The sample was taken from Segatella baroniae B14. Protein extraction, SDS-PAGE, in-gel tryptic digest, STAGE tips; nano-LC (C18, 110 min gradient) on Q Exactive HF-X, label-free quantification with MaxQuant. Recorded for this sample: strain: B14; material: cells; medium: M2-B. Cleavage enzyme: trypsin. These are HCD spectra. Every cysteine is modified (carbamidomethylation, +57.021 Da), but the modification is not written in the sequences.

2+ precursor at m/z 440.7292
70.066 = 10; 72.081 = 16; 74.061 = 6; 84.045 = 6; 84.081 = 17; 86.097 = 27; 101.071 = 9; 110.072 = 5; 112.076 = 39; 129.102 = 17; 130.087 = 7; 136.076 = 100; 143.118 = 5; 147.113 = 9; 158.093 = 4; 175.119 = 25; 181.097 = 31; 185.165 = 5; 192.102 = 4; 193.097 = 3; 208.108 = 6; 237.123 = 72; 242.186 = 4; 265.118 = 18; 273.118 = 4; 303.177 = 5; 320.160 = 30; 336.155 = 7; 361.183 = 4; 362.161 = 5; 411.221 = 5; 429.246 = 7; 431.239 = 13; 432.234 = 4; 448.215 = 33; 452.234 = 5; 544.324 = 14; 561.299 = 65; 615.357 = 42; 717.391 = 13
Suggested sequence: YK[Formyl]ISADR
Reliability: 90%
Lower-ranked matches: none close
Modified residues: formylation on K2
Chemical formula: C38H61N11O13
Calculated monoisotopic mass: 879.4450 Da
Bonds covered: 5 of 6
From protein: Putative immunoreactive 43 kDa antigen PG32 (PBR_2501, D8DZE1)
Protein's organism: Segatella baroniae
Neutral mass: 879.444 Da
Order not fixed by the main ion series: A5-D6
What each peak is:
136.08  immonium Y
561.30  y5
448.22  y4
320.16  b2
86.10  immonium L/I
175.12  y1
717.39  y6
361.18  y3
158.09  y1-17
273.12  y2-17